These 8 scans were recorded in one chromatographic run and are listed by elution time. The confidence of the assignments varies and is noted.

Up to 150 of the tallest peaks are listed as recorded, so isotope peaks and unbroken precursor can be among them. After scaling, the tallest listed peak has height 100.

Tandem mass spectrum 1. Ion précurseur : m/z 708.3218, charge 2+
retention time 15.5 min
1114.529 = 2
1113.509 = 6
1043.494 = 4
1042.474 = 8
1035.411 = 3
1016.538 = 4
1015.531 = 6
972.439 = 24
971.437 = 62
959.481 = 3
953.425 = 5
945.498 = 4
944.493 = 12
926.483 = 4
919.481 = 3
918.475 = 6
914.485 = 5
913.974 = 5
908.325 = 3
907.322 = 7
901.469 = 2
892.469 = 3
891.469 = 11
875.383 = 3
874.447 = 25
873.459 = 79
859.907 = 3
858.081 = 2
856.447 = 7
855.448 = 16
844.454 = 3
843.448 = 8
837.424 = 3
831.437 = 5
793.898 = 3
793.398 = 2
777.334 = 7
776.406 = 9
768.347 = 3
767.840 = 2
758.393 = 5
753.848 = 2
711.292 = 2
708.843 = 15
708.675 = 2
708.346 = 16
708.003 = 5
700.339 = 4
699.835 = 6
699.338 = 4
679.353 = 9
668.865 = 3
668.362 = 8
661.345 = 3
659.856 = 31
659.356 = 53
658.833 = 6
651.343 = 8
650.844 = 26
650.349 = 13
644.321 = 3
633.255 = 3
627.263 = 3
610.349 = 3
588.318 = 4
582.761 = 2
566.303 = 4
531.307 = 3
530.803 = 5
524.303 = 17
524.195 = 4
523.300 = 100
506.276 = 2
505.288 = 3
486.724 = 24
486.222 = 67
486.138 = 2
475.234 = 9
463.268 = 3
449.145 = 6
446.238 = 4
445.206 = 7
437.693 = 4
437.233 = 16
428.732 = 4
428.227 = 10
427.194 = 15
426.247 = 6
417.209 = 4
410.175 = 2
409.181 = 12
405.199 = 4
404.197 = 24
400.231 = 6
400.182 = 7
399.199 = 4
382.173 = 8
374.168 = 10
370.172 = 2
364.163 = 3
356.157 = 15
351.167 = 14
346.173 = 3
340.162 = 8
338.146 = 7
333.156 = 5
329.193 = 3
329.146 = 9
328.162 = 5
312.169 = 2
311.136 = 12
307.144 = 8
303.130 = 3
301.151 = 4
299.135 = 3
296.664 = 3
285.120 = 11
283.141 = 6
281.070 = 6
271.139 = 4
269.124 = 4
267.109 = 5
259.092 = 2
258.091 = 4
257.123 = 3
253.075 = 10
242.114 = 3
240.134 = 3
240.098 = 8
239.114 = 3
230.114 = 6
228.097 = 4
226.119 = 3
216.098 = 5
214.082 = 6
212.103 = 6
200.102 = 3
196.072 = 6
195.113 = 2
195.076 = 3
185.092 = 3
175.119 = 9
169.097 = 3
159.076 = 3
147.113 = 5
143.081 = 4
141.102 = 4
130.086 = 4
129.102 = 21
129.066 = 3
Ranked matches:
* GSSAAAPPSS[Phospho]PPPGR, 85%
* GSSAAAPPS[Phospho]SPPPGR, 15%
These differ only in where the modification sits.
Explained intensity: 47%
Explained peaks (first sequence):
| m/z | ion |
|---|---|
| 175.119 | y1 +R |
| 329.193 | y3 +PG |
| 426.247 | y4 +P |
| 523.300 | y5 +P |
| 777.334 | y7 +SS[Phospho] |
| 437.693 | y8^2 +P |
| 971.437 | y9 +P |
| 486.222 | y9^2 |
| 1042.474 | y10 +A |
| 1113.509 | y11 +A |
| 303.130 | b4 |
| 374.168 | b5 +A |
| 445.206 | b6 +A |
| 312.169 | y3-NH3 |
| 506.276 | y5-NH3 |
| 679.353 | y7-H3PO4 |
| 776.406 | y8-H3PO4 |
| 873.459 | y9-H3PO4 |
| 953.425 | y9-H2O |
| 437.233 | y9-H3PO4^2 |
| 944.493 | y10-H3PO4 |
| 1015.531 | y11-H3PO4 |
| 214.082 | b3-H2O |
| 285.120 | b4-H2O |
| 356.157 | b5-H2O |
| 427.194 | b6-H2O |
| 346.173 | a5 |
| 417.209 | a6 |
| 141.102 | int. AP-CO |
| 143.081 | int. AA |
| 159.076 | int. SA |
| 169.097 | int. AP |
| 185.092 | int. PS |
| 195.113 | int. PP |
| 212.103 | int. SAA-H2O |
| 230.114 | int. SAA |
| 240.134 | int. AAP |
| 301.151 | int. SAAA |
| 449.145 | int. PPSS[Phospho] |
| 486.724 | y9^2 iso1 |
| 524.303 | y5 iso1 |
| 945.498 | y10-H3PO4 iso1 |
| 972.439 | y9 iso1 |
| 1016.538 | y11-H3PO4 iso1 |

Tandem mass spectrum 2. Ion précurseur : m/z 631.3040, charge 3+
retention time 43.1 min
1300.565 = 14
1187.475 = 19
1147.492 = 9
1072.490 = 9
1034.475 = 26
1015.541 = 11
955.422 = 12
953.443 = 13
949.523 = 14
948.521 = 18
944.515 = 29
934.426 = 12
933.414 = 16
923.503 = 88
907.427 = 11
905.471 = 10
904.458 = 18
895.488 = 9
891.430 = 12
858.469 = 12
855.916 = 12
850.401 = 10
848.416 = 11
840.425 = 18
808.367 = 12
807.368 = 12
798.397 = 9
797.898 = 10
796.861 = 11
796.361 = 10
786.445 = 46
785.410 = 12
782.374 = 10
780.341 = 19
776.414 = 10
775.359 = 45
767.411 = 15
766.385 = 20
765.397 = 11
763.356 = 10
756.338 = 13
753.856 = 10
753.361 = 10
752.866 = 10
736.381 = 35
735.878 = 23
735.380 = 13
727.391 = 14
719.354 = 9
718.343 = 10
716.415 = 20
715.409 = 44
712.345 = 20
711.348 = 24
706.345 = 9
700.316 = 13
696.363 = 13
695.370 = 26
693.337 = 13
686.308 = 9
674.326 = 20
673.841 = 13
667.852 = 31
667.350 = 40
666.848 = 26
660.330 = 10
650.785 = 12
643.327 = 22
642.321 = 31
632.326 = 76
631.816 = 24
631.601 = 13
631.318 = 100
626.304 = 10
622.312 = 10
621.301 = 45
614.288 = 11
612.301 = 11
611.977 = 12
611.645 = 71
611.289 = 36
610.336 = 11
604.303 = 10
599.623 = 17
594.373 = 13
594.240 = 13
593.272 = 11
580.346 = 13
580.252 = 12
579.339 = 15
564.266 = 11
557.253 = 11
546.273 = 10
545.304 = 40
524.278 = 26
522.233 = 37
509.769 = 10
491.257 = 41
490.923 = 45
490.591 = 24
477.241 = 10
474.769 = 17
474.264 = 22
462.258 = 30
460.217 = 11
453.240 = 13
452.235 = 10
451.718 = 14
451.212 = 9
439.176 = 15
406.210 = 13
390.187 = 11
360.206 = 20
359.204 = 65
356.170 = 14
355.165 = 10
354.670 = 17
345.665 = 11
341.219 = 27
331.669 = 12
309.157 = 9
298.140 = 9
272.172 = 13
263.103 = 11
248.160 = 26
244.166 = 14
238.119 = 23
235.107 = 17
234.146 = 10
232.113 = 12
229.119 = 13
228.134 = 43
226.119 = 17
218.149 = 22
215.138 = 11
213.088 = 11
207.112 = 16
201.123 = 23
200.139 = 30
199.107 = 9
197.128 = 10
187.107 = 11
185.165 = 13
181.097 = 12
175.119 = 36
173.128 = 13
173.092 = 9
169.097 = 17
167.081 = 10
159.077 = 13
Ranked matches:
* QSSAPAS[Phospho]PAASAAGLAGQAAK, 55%
* QSS[Phospho]APASPAASAAGLAGQAAK, 25%
* QS[Phospho]SAPASPAASAAGLAGQAAK, 10%
These differ only in where the modification sits.
Explained peaks (first sequence):
| m/z | ion |
|---|---|
| 218.149 | y2 +AK |
| 474.264 | y5 +GQA |
| 545.304 | y6 +A |
| 715.409 | y8 +GL |
| 786.445 | y9 +A |
| 944.515 | y11 +SA |
| 1015.541 | y12 +A |
| 711.348 | y16^2 |
| 200.139 | y2-H2O |
| 201.123 | y2-NH3 |
| 850.401 | b10-H3PO4 |
| 716.415 | y8 iso1 |

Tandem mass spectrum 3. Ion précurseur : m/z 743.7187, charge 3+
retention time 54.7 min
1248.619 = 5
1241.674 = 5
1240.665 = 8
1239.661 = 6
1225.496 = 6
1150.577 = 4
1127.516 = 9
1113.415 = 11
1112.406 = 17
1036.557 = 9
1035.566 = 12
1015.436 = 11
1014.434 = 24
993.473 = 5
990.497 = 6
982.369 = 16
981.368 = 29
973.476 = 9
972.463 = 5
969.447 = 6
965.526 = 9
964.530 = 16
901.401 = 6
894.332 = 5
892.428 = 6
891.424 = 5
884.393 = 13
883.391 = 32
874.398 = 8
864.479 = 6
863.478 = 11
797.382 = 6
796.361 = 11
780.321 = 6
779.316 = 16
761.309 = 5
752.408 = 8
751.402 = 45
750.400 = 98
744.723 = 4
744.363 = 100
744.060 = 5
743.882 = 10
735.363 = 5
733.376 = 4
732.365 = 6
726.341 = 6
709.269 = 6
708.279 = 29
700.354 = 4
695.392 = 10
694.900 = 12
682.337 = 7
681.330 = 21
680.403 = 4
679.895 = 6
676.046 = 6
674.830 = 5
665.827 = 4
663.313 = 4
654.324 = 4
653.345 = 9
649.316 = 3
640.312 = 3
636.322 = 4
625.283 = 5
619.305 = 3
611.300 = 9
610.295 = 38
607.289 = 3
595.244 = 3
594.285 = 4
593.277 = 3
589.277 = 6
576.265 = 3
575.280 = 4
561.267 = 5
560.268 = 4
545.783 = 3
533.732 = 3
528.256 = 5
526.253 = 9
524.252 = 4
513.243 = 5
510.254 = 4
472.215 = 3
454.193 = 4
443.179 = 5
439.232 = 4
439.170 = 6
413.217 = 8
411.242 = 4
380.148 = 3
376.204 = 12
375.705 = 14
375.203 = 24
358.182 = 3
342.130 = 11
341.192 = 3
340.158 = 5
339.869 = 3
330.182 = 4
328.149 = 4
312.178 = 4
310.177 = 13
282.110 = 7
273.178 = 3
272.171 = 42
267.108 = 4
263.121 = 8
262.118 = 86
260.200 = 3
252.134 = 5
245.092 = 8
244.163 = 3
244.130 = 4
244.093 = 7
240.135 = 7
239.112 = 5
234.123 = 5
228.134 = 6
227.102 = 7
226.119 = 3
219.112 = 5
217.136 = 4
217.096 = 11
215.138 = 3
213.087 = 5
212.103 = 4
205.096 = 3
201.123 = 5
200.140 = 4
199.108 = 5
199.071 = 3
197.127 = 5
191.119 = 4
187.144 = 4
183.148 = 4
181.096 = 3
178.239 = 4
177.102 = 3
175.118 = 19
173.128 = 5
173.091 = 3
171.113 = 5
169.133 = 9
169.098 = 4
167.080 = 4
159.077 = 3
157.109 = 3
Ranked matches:
* QDIDKQYVGFATLPNQVHR, 99%
Explained intensity: 26%
Explained peaks:
| m/z | ion |
|---|---|
| 175.118 | y1 +R |
| 312.178 | y2 +H |
| 411.242 | y3 +V |
| 653.345 | y5 +NQ |
| 750.400 | y6 +P |
| 863.478 | y7 +L |
| 964.530 | y8 +T |
| 1035.566 | y9 +A |
| 1239.661 | y11 +GF |
| 244.093 | b2 +QD |
| 891.424 | b7 |
| 990.497 | b8 +V |
| 524.252 | b9^2 +G |
| 157.109 | y1-H2O |
| 636.322 | y5-NH3 |
| 454.193 | b4-H2O |
| 874.398 | b7-NH3 |
| 972.463 | b8-H2O |
| 973.476 | b8-NH3 |
| 589.277 | b10-NH3^2 |
| 674.830 | b12-H2O^2 |
| 340.158 | int. PNQ |
| 375.203 | int. VGFA |
| 439.232 | int. PNQV |
| 376.204 | int. VGFA iso1 |
| 751.402 | y6 iso1 |
| 752.408 | y6 iso2 |
| 864.479 | y7 iso1 |
| 965.526 | y8 iso1 |
| 1240.665 | y11 iso1 |
| 1241.674 | y11 iso2 |

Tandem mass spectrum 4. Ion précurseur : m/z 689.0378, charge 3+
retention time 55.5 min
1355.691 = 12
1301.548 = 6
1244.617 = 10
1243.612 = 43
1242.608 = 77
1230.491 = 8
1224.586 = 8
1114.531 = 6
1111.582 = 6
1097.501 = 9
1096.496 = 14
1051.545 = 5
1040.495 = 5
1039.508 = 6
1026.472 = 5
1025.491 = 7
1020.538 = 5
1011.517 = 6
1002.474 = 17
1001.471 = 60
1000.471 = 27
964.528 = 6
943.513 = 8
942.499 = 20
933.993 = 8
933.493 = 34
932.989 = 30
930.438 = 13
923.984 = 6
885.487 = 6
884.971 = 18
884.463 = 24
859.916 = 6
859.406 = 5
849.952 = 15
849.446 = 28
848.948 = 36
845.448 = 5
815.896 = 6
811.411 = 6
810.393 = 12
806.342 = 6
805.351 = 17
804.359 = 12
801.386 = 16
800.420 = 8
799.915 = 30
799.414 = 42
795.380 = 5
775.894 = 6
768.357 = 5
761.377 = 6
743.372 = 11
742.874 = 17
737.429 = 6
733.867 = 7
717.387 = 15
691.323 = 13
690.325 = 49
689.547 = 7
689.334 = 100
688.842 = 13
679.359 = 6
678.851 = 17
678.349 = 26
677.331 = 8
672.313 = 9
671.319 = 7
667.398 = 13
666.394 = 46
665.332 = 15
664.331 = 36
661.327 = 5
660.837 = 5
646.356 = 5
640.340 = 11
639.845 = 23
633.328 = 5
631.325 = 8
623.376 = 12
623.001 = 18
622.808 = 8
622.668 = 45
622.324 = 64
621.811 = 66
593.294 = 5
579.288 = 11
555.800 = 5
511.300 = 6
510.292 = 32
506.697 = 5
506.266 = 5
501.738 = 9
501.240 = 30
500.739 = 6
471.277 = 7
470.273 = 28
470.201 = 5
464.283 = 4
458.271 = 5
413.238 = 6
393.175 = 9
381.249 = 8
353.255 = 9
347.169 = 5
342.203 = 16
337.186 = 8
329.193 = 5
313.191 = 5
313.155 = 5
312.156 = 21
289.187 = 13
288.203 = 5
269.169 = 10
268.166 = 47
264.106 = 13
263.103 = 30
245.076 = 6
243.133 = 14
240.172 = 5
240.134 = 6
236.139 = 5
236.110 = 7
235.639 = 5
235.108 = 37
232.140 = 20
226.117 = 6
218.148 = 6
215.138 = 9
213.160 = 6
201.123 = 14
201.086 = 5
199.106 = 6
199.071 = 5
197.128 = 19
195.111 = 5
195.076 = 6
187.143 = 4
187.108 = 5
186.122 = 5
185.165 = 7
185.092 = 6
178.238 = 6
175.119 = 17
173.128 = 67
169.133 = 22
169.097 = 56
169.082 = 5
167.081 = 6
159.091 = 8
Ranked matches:
* SIPAVLEIPSKEHPYDAAK, 99%
Explained intensity: 40%
Explained peaks:
| m/z | ion |
|---|---|
| 218.148 | y2 +AK |
| 289.187 | y3 +A |
| 664.331 | y6 +PYD |
| 801.386 | y7 +H |
| 930.438 | y8 +E |
| 1242.608 | y11 +PSK |
| 621.811 | y11^2 |
| 1355.691 | y12 +I |
| 678.349 | y12^2 |
| 742.874 | y13^2 +E |
| 799.414 | y14^2 +L |
| 848.948 | y15^2 +V |
| 884.463 | y16^2 +A |
| 932.989 | y17^2 +P |
| 201.123 | b2 +SI |
| 1224.586 | y11-H2O |
| 733.867 | y13-H2O^2 |
| 923.984 | y17-H2O^2 |
| 173.128 | a2 |
| 268.166 | int. PAV |
| 342.203 | int. VLE |
| 381.249 | int. IPAV |
| 413.238 | int. AVLE |
| 510.292 | int. PAVLE |
| 579.288 | int. PSKEH |
| 623.376 | int. PAVLEI |
| 269.169 | int. PAV iso1 |
| 511.300 | int. PAVLE iso1 |
| 665.332 | y6 iso1 |
| 678.851 | y12^2 iso1 |
| 679.359 | y12^2 iso2 |
| 743.372 | y13^2 iso1 |
| 799.915 | y14^2 iso1 |
| 800.420 | y14^2 iso2 |
| 849.446 | y15^2 iso1 |
| 849.952 | y15^2 iso2 |
| 884.971 | y16^2 iso1 |
| 933.493 | y17^2 iso1 |
| 933.993 | y17^2 iso2 |
| 1243.612 | y11 iso1 |
| 1244.617 | y11 iso2 |

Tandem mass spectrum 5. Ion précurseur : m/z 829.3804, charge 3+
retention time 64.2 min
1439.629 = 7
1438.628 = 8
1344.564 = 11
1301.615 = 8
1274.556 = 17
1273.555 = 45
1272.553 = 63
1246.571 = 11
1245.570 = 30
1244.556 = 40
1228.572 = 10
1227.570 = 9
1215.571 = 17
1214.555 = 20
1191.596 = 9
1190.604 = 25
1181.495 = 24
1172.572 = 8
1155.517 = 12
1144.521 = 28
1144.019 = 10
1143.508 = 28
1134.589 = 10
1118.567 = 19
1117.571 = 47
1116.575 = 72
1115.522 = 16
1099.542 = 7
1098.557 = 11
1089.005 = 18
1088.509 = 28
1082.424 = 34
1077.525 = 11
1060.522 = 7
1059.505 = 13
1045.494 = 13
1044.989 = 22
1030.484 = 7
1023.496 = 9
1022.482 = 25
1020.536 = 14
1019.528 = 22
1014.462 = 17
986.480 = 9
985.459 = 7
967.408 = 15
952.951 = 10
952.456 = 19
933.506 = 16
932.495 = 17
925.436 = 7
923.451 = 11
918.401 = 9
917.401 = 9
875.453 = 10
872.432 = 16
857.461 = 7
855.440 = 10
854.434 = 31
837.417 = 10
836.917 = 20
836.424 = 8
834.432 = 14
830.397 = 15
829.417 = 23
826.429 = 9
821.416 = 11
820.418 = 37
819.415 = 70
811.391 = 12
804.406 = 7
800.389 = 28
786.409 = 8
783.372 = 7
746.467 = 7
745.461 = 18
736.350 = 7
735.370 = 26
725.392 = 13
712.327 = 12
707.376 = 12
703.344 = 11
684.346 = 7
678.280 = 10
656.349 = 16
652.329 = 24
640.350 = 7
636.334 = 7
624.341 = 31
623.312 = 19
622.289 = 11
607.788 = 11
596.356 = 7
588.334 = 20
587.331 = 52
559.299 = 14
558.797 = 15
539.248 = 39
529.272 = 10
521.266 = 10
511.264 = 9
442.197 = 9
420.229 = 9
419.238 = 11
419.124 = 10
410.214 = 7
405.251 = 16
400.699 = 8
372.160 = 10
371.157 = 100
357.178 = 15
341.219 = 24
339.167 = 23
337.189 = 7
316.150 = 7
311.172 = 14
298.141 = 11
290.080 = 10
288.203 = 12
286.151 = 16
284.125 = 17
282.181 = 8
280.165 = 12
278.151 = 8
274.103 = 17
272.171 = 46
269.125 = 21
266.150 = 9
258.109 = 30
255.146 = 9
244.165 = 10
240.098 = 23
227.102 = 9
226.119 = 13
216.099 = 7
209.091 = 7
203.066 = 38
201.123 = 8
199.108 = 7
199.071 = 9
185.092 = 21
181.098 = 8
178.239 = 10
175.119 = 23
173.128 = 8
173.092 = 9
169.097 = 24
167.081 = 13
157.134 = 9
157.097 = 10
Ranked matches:
* ERPQLTEC[Carbamidomethyl]EEPSIYS[Phospho]PAFPR, 90%
Explained intensity: 42%
Explained peaks:
| m/z | ion |
|---|---|
| 175.119 | y1 +R |
| 272.171 | y2 +P |
| 419.238 | y3 +F |
| 587.331 | y5 +PA |
| 917.401 | y7 +YS[Phospho] |
| 1030.484 | y8 +I |
| 1214.555 | y10 +PS |
| 607.788 | y10^2 |
| 286.151 | b2 +ER |
| 511.264 | b4 +PQ |
| 624.341 | b5 +L |
| 725.392 | b6 +T |
| 854.434 | b7 +E |
| 1014.462 | b8 +C[Carbamidomethyl] |
| 1143.508 | b9 +E |
| 1272.553 | b10 +E |
| 255.146 | y2-NH3 |
| 656.349 | y6-H3PO4 |
| 819.415 | y7-H3PO4 |
| 410.214 | y7-H3PO4^2 |
| 932.495 | y8-H3PO4 |
| 1019.528 | y9-H3PO4 |
| 1116.575 | y10-H3PO4 |
| 558.797 | y10-H3PO4^2 |
| 623.312 | y11-H3PO4^2 |
| 269.125 | b2-NH3 |
| 707.376 | b6-H2O |
| 836.424 | b7-H2O |
| 1438.628 | b12-H2O |
| 985.459 | b17-H3PO4^2 |
| 1244.556 | a10 |
| 419.124 | int. EC[Carbamidomethyl]E |
| 559.299 | y10-H3PO4^2 iso1 |
| 588.334 | y5 iso1 |
| 820.418 | y7-H3PO4 iso1 |
| 821.416 | y7-H3PO4 iso2 |
| 855.440 | b7 iso1 |
| 918.401 | y7 iso1 |
| 933.506 | y8-H3PO4 iso1 |
| 1020.536 | y9-H3PO4 iso1 |
| 1117.571 | y10-H3PO4 iso1 |
| 1118.567 | y10-H3PO4 iso2 |
| 1144.521 | b9 iso1 |
| 1245.570 | a10 iso1 |
| 1246.571 | a10 iso2 |
| 1273.555 | b10 iso1 |
| 1274.556 | b10 iso2 |
| 1439.629 | b12-H2O iso1 |

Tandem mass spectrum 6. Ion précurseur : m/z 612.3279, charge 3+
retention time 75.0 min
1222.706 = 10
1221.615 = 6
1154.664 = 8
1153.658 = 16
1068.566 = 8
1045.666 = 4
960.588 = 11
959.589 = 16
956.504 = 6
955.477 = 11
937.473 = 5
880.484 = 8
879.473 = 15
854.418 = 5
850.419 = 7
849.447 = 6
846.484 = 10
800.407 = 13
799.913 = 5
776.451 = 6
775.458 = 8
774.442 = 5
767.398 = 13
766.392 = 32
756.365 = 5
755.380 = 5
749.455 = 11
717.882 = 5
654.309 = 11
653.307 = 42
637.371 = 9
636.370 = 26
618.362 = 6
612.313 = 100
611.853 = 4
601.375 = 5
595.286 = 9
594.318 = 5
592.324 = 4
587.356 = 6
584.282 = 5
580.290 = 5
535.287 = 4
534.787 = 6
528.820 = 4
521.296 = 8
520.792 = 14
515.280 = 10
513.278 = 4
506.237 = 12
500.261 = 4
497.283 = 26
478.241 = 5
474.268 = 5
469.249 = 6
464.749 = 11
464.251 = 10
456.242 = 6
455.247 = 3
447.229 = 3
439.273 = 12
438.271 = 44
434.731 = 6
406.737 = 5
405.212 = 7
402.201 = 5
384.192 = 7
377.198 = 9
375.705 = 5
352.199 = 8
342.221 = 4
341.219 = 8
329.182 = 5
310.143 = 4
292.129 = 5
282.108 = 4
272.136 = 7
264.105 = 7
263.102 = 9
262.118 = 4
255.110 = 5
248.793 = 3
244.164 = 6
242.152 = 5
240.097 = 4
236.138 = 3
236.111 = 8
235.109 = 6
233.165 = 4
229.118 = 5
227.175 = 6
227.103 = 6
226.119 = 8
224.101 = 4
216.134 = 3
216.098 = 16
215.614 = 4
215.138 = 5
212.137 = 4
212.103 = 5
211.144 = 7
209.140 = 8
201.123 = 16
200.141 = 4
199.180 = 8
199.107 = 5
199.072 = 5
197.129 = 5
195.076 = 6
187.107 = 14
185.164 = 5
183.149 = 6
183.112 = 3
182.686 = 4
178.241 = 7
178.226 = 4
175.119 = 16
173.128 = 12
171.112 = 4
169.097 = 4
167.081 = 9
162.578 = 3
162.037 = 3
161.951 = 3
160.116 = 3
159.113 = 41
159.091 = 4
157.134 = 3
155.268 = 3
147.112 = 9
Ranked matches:
* SVSQLPS[Phospho]PPLLPTPPPK, 99%
Explained intensity: 24%
Explained peaks:
| m/z | ion |
|---|---|
| 147.112 | y1 +K |
| 244.164 | y2 +P |
| 341.219 | y3 +P |
| 171.112 | y3^2 |
| 438.271 | y4 +P |
| 636.370 | y6 +PT |
| 749.455 | y7 +L |
| 959.589 | y9 +PL |
| 528.820 | y10^2 +P |
| 187.107 | b2 +SV |
| 402.201 | b4 +SQ |
| 515.280 | b5 +L |
| 618.362 | y6-H2O |
| 1222.706 | y12-H3PO4 |
| 169.097 | b2-H2O |
| 384.192 | b4-H2O |
| 594.318 | b6-H2O |
| 159.113 | a2 |
| 329.182 | int. SQL |
| 160.116 | a2 iso1 |
| 342.221 | y3 iso1 |
| 439.273 | y4 iso1 |
| 637.371 | y6 iso1 |
| 960.588 | y9 iso1 |
Looks chimeric with: DRPKEESLLLFEAMR/3 at m/z 611.99, with y1 175.119, b2 272.136, y3 377.198, b4 497.283, y4 506.237, y5 653.307, y6 766.392, y7 879.473, b8 955.477, b9 1068.566

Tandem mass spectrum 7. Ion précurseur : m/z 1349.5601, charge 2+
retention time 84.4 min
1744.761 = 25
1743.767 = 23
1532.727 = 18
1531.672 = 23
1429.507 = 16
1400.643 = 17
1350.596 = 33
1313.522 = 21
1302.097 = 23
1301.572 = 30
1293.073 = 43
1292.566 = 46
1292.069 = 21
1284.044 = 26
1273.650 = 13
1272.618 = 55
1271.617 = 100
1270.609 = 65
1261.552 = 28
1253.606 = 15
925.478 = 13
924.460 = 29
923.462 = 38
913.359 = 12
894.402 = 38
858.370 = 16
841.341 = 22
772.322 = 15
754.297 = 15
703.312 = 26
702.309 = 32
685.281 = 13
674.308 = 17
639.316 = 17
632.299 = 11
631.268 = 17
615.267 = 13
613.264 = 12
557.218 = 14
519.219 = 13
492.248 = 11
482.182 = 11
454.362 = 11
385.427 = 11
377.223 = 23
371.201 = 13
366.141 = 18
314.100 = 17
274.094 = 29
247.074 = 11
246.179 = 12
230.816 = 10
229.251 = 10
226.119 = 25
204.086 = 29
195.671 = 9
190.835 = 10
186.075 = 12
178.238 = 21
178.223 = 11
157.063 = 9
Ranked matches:
* DSENKGASS[Phospho]PDMEPSYGGGLFDMVK, 65%
* DSENKGAS[Phospho]SPDMEPSYGGGLFDMVK, 20%
These differ only in where the modification sits.
Explained peaks (first sequence):
| m/z | ion |
|---|---|
| 246.179 | y2 +VK |
| 377.223 | y3 +M |
| 492.248 | y4 +D |
| 639.316 | y5 +F |
| 923.462 | y9 |
| 1270.609 | y12 +PSY |
| 631.268 | b6 |
| 702.309 | b7 +A |
| 1253.606 | y12-NH3 |
| 314.100 | b3-H2O |
| 557.218 | b5-NH3 |
| 613.264 | b6-H2O |
| 685.281 | b7-NH3 |
| 772.322 | b8-NH3 |
| 858.370 | b9-H3PO4 |
| 674.308 | a7 |
| 371.201 | int. NKGA |
| 519.219 | int. PSYGGG |
| 703.312 | b7 iso1 |
| 924.460 | y9 iso1 |
| 1271.617 | y12 iso1 |
| 1272.618 | y12 iso2 |

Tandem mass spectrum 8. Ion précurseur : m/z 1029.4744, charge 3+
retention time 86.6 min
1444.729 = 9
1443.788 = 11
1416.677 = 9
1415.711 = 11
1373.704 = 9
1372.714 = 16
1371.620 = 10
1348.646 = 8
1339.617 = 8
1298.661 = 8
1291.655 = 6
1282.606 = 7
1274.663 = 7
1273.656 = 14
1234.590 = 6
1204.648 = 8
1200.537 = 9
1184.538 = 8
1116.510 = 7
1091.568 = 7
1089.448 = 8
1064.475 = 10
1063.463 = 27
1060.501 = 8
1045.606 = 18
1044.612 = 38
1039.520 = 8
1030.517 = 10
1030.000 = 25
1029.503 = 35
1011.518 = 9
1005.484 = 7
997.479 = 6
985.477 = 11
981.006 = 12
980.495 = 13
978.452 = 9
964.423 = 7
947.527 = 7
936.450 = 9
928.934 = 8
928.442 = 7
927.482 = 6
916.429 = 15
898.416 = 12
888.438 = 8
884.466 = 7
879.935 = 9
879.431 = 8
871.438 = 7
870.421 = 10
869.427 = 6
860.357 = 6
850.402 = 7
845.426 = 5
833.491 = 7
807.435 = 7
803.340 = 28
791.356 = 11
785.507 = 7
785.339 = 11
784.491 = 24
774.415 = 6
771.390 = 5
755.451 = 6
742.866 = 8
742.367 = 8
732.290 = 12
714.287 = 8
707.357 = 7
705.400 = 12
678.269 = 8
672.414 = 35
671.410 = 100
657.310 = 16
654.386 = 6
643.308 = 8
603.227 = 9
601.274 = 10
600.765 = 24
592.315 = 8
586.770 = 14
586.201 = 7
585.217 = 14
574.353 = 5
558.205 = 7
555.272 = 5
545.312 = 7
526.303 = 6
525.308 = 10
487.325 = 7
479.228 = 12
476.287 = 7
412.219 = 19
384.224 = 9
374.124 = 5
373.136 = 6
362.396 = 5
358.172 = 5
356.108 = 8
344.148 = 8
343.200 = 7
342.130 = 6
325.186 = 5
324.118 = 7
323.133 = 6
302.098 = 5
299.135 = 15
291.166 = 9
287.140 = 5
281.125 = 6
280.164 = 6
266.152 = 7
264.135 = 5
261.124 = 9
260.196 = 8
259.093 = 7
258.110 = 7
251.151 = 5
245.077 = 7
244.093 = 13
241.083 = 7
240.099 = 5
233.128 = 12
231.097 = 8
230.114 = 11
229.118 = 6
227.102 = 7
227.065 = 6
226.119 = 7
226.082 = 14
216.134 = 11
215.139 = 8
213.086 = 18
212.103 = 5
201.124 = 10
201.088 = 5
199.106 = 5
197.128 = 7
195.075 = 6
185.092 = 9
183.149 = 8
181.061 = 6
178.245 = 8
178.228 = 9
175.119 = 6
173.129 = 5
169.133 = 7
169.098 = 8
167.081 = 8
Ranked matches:
* ETENEEQTQLTQNAVS[Phospho]C[Carbamidomethyl]PYLPSNLLK, 90%
Explained intensity: 30%
Explained peaks:
| m/z | ion |
|---|---|
| 260.196 | y2 +LK |
| 487.325 | y4 +NL |
| 574.353 | y5 +S |
| 671.410 | y6 +P |
| 784.491 | y7 +L |
| 1044.612 | y9 +PY |
| 1204.648 | y10 +C[Carbamidomethyl] |
| 1371.620 | y11 +S[Phospho] |
| 771.390 | y13^2 +AV |
| 231.097 | b2 +ET |
| 603.227 | b5 +ENE |
| 1089.448 | b9 |
| 654.386 | y6-NH3 |
| 1273.656 | y11-H3PO4 |
| 1372.714 | y12-H3PO4 |
| 1443.788 | y13-H3PO4 |
| 213.086 | b2-H2O |
| 342.130 | b3-H2O |
| 585.217 | b5-H2O |
| 586.201 | b5-NH3 |
| 281.125 | int. PSN-H2O |
| 299.135 | int. PSN |
| 325.186 | int. TQL-H2O |
| 343.200 | int. TQL |
| 358.172 | int. QTQ |
| 373.136 | int. ENE |
| 412.219 | int. LPSN |
| 525.308 | int. PSNLL |
| 672.414 | y6 iso1 |
| 1045.606 | y9 iso1 |
| 1274.663 | y11-H3PO4 iso1 |

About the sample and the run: Source species: Mus musculus. Mice were injected in the cortex or striatum with mouse alpha-synuclein preformed fibrils (PFFs) or monomeric alpha-synuclein as control to model early synucleinopathy. Phosphoproteomics of sensorimotor cortex homogenates 3 months post-injection compares PFF- versus monomer-injected animals for each injection site. The sample: strain: C57; material: sensorimotor cortex homogenate; treatment: alpha-synuclein preformed fibrils; time: 3 months post-injection; extract: phosphopeptide enrichment (PolyMAC). The protein sample was treated with trypsin for digestion. Instrument: Orbitrap Fusion Lumos, HCD.